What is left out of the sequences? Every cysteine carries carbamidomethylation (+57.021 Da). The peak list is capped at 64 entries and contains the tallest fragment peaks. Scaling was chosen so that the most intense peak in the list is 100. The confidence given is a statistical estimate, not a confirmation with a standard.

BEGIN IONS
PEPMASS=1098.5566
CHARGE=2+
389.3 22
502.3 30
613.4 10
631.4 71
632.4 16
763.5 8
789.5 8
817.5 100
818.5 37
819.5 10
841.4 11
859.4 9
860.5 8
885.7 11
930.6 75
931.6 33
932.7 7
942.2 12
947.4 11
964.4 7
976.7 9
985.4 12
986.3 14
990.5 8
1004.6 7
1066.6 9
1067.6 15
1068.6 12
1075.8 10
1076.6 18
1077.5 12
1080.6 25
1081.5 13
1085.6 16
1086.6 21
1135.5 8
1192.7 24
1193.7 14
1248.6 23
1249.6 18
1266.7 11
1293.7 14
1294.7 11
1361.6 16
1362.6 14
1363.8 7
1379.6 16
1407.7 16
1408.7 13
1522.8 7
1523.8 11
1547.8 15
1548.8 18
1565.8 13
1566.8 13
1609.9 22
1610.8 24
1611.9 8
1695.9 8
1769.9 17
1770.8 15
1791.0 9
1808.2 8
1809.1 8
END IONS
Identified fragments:
389.3,y3
502.3,y4
613.4,y5-H2O
631.4,y5
632.4,y5 isotope
789.5,b7
817.5,y6
818.5,y6 isotope
885.7,y14²⁺
930.6,y7
931.6,y7 isotope
942.2,y15²⁺
1004.6,b9
1076.6,y8-NH3
1077.5,y8-NH3 isotope
1085.6,b10-H2O
1086.6,b10-NH3
1192.7,y9
1193.7,y9 isotope
1248.6,b11-H2O
1266.7,b11
1293.7,y10
1294.7,y10 isotope
1379.6,b12
1407.7,y11
1408.7,y11 isotope
1522.8,y12
1547.8,b13-H2O
1548.8,b13-NH3
1565.8,b13
1566.8,b13 isotope
1609.9,y13
1610.8,y13 isotope
1769.9,y14
1770.8,y14 isotope
1791.0,b15-NH3
Interpretation: LLSLCSDNTVYLWEINQK, probability 99%
Calculated monoisotopic mass: 2195.0933 Da | Precursor error: +2.5 ppm | Share of listed intensity explained: 72% | Backbone bonds with an ion: 12 of 17 | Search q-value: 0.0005 | Residues the ladder does not order: L1-S3, V10-Y11, N16-K18

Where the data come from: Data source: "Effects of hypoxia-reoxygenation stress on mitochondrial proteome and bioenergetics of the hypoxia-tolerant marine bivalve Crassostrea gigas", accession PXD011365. The origin of the sample is Magallana gigas. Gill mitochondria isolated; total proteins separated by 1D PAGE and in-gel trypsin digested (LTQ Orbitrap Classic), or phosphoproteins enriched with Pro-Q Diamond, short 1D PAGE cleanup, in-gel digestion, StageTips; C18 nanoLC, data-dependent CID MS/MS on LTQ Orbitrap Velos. Sample details: material: gill mitochondria; extract: phosphoprotein-enriched mitochondrial proteins. Digest: trypsin. Fragment tolerance: 0.5 m/z.